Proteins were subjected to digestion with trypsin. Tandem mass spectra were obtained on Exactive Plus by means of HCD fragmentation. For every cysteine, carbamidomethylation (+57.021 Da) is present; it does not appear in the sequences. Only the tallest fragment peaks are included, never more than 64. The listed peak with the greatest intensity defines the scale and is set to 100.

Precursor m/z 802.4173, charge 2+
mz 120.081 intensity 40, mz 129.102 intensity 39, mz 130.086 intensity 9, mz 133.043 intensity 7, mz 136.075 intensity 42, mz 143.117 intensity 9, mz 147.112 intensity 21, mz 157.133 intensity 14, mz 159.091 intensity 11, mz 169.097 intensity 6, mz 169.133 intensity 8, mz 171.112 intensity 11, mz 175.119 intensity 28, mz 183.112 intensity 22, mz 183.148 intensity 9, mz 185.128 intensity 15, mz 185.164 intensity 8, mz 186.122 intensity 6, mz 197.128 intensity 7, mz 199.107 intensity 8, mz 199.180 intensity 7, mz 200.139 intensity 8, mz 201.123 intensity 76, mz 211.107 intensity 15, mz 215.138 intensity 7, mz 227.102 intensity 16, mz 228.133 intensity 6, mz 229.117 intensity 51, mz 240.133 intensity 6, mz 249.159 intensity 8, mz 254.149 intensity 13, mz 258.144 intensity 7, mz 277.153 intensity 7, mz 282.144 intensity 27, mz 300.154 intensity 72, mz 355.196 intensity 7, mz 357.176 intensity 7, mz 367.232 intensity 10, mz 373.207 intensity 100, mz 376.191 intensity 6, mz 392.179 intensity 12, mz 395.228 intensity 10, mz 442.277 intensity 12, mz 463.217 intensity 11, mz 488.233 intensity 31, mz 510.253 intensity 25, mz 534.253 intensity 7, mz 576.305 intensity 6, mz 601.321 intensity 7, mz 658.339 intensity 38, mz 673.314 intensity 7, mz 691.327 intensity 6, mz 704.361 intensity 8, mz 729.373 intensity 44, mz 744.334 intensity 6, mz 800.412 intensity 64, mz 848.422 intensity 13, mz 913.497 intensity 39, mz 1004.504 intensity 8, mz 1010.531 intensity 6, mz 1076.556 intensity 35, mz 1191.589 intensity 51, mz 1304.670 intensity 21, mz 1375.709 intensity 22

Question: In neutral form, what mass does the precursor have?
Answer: (m/z − 1.00728) × 2 = 1602.820 Da.

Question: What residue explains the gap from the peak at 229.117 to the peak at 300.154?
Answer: It works out to 71.037, which fits alanine (A) (residue mass 71.037).

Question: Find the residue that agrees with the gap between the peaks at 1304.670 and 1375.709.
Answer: Subtraction gives 71.039, which matches the residue mass of alanine (A) (71.037).

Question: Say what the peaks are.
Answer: y1 +K at 147.112, y3 +PE at 373.207, y4 +D at 488.233, y5 +I at 601.321, y6 +G at 658.339, y7 +A at 729.373, y8 +A at 800.412, y9 +L at 913.497, y10 +Y at 1076.556, y11 +D at 1191.589, y12 +L at 1304.670, y13 +A at 1375.709, b2 +EV at 229.117, b3 +A at 300.154, b6 +LDY at 691.327, y1-H2O at 129.102, y1-NH3 at 130.086, y2-H2O at 258.144, y3-H2O at 355.196, b2-H2O at 211.107, b3-H2O at 282.144, b4-H2O at 395.228, b5-H2O at 510.253, b6-H2O at 673.314, a2 at 201.123, int VA-CO at 143.117, int AL-CO at 157.133, int VA at 171.112, int AL at 185.128, int PE-CO at 199.107, int PE at 227.102, int YL-CO at 249.159, int YL at 277.153, int AGID at 357.176, int LDY at 392.179, int ALDY at 463.217, imm Y at 136.075

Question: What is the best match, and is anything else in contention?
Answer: EVALDYLAAGIDPEK
P(correct): 99%